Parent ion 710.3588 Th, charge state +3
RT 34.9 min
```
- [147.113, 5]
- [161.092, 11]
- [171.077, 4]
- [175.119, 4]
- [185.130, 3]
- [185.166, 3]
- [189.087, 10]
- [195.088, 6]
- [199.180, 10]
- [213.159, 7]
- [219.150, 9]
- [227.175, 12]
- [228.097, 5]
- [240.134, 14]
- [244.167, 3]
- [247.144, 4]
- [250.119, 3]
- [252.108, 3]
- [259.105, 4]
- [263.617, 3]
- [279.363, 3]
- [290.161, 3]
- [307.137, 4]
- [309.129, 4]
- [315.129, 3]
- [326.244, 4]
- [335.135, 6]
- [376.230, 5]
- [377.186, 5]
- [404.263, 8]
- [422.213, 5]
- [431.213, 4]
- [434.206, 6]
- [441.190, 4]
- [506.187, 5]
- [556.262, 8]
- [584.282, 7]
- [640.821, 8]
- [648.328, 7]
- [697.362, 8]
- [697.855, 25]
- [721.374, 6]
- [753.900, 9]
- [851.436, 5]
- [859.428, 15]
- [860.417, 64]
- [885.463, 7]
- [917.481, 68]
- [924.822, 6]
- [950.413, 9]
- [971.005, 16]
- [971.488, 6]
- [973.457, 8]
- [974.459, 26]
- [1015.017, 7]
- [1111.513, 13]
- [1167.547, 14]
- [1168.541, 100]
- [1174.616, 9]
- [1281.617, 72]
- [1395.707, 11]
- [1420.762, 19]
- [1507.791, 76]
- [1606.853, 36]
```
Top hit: TSGNYVIIIGHNPDEN(deam)KTR
Reliability: probable, 95%
Modifications: deamidation on N16; Monoisotopic mass: 2128.0549 Da; Intensity explained: 66%; Taxon: Candida albicans; Neutral mass: 2128.055 Da
Annotation:
```
- [147.113, 5] <?>
- [161.092, 11] <a2>
- [171.077, 4] <b2-H2O>
- [175.119, 4] <y1>
- [185.130, 3] <?>
- [185.166, 3] <int. VI-CO>
- [189.087, 10] <b2>
- [195.088, 6] <int. GH>
- [199.180, 10] <int. II-CO>
- [213.159, 7] <int. VI>
- [219.150, 9] <?>
- [227.175, 12] <int. II>
- [228.097, 5] <b3-H2O>
- [240.134, 14] <?>
- [244.167, 3] <?>
- [247.144, 4] <?>
- [250.119, 3] <?>
- [252.108, 3] <int. HN>
- [259.105, 4] <int. SGN>
- [263.617, 3] <?>
- [279.363, 3] <?>
- [290.161, 3] <?>
- [307.137, 4] <?>
- [309.129, 4] <int. GHN>
- [315.129, 3] <?>
- [326.244, 4] <int. VII>
- [335.135, 6] <int. GNY>
- [376.230, 5] <?>
- [377.186, 5] <?>
- [404.263, 8] <y3>
- [422.213, 5] <int. IGHN>
- [431.213, 4] <?>
- [434.206, 6] <int. GNYV>
- [441.190, 4] <?>
- [506.187, 5] <b5-NH3>
- [556.262, 8] <y9++>
- [584.282, 7] <?>
- [640.821, 8] <?>
- [648.328, 7] <y5>
- [697.362, 8] <?>
- [697.855, 25] <y12++>
- [721.374, 6] <?>
- [753.900, 9] <?>
- [851.436, 5] <?>
- [859.428, 15] <?>
- [860.417, 64] <y7>
- [885.463, 7] <y15++>
- [917.481, 68] <?>
- [924.822, 6] <?>
- [950.413, 9] <?>
- [971.005, 16] <y17++>
- [971.488, 6] <?>
- [973.457, 8] <?>
- [974.459, 26] <y8>
- [1015.017, 7] <?>
- [1111.513, 13] <y9>
- [1167.547, 14] <?>
- [1168.541, 100] <y10>
- [1174.616, 9] <?>
- [1281.617, 72] <y11>
- [1395.707, 11] <?>
- [1420.762, 19] <?>
- [1507.791, 76] <y13>
- [1606.853, 36] <y14>
```

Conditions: The sample is from Candida albicans. Experimental condition: strain: T0; genotype: wild type; material: cells; medium: YPD; time: exponential phase (OD 1.0-1.5). Protein digestion was performed with trypsin. Acquisition instrument: Q Exactive.